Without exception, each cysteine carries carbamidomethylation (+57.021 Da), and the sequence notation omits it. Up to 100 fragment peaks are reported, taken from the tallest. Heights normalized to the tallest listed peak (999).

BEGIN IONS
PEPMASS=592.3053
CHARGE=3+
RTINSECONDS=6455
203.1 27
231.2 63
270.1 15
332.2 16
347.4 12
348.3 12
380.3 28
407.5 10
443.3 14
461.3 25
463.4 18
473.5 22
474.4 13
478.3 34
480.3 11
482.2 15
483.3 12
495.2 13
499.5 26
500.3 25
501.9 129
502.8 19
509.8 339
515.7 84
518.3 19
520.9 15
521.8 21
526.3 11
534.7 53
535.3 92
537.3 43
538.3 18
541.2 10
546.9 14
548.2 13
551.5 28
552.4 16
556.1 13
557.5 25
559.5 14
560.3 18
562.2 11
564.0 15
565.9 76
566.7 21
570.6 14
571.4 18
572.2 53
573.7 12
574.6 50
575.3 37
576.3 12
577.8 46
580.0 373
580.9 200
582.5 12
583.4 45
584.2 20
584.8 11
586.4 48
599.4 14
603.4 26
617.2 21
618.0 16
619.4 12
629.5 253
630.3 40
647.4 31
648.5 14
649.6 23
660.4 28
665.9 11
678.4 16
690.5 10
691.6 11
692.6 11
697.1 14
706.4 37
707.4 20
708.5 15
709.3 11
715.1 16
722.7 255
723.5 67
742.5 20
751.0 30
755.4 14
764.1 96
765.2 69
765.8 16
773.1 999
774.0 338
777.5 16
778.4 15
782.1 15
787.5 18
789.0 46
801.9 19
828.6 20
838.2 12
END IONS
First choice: TETWVGVGWRPPSFR (99%)
Modifications: none
Calculated mass: 1773.8951 Da
Share of listed intensity explained: 52%
Bonds covered: 8 of 14
Labelled peaks: 773.1 -> y13++ | 580.0 -> y10++ | 509.8 -> y13-H2O+++ | 722.7 -> y12++ | 629.5 -> y11++ | 501.9 -> y8++ | 764.1 -> y13-H2O++ | 515.7 -> y13+++ | 231.2 -> b2 | 551.5 -> y9++ | 203.1 -> a2 | 603.4 -> y5 | 473.5 -> y7++ | 617.2 -> b5

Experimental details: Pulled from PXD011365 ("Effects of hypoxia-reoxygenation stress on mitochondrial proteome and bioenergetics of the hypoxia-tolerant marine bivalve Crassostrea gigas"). The sample derives from Magallana gigas. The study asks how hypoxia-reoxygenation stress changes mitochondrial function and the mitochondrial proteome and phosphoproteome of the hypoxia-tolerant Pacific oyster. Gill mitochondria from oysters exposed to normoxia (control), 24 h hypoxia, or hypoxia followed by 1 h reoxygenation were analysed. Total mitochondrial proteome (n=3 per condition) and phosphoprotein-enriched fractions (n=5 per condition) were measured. Experimental condition: material: gill mitochondria; extract: phosphoprotein-enriched mitochondrial proteins. Enzymatic digestion was performed using trypsin. Fragmentation technique: CID. Low-resolution MS/MS; allow 0.5 m/z on fragment masses.